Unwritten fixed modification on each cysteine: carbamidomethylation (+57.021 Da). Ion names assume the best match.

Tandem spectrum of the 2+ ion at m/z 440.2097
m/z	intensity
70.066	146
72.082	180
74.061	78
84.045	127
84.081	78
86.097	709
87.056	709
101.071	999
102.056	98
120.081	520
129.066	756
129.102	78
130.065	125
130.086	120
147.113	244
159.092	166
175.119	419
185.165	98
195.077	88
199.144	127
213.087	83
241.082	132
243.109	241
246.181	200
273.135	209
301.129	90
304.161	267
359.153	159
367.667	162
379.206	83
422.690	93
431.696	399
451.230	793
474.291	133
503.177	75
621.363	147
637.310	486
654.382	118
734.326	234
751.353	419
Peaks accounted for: y1 +R = 175.119, y2 +E = 304.161, y3 +F = 451.230, y4 +W = 637.310, y5 +N = 751.353, b2 +GA = 129.066, b3 +N = 243.109, y5-17 = 734.326, y5-17^2+ = 367.667, a2 = 101.071, parent-17^2+ = 431.696, NW-28 internal = 273.135, NW internal = 301.129, imm. E-18 = 84.045, imm. N = 87.056, imm. E = 102.056, imm. F = 120.081, imm. W = 159.092
Candidate sequences: {"GANWFER": "confident"}
Mods: none | Monoisotopic mass: 878.4035 Da | Mass error: +1.5 ppm

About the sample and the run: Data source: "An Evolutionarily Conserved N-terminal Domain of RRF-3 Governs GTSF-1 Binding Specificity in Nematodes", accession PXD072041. Species in the dataset: Caenorhabditis briggsae and Pristionchus pacificus. Protein cleavage by trypsin. These are HCD spectra acquired on Q Exactive Plus.